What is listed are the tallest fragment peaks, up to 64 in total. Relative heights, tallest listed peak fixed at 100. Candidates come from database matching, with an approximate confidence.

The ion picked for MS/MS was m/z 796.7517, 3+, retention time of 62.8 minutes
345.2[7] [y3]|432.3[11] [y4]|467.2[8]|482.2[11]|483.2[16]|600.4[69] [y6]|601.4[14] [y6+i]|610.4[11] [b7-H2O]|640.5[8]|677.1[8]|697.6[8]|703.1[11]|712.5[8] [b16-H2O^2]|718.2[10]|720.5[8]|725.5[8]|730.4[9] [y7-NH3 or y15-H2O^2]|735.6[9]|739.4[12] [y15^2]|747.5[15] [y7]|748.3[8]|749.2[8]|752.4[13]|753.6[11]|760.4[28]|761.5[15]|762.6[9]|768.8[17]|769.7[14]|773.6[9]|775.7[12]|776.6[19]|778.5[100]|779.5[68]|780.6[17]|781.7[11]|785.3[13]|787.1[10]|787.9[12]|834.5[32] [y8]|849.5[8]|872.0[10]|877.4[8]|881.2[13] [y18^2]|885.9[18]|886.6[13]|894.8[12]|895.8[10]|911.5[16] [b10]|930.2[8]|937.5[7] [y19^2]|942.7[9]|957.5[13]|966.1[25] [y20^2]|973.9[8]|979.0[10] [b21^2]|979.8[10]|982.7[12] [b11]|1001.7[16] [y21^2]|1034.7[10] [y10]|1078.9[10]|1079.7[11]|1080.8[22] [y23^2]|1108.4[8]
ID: DLSAAGIGLLAAATQ[Deamidated]SLSM[Oxidation]PASLGR 0.95
PTMs: deamidation on Q15 and oxidation on M19 | Monoisotopic mass: 2387.2366 Da | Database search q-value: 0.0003 | Protein: Matrin-3 (MATR3, P43243) | Position in protein: 20-44 | Measured neutral mass: 2387.233 Da | Order not fixed by the main ion series: D1-L2, S3-A4, G8-L10, A12-Q15, S16-L17, P20-A21, L23-R25

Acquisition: This one is from Homo sapiens. Protein cleavage by trypsin. Fragment tolerance: 0.5 m/z.